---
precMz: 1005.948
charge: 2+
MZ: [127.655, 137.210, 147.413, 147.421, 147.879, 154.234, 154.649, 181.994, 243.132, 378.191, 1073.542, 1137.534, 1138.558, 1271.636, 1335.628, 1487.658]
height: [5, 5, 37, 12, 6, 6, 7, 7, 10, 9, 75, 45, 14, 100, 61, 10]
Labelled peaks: 1137.53 [y10+]; 1335.63 [y12+ +PT]; 243.13 [b2+ +LE]; 1073.54 [y10-CH4SO+]; 1271.64 [y12-CH4SO+]
Candidate sequences:
1. LEGC(+57.02)DTPTPGNM(+15.99)AESLFR, 60%
Observed mass: 2009.881 Da

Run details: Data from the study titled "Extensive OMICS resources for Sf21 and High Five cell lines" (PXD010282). The study covers Spodoptera frugiperda and Trichoplusia ni. Recorded for this sample: strain: High Five; material: cells; extract: tryptic peptides, high pH reversed-phase prefractionated; method: MaxQuant Andromeda peak list, HCD FTMS. Proteolysis was carried out with trypsin. The peak lists were processed by MaxQuant, which moves fragments of known charge to their 1+ m/z.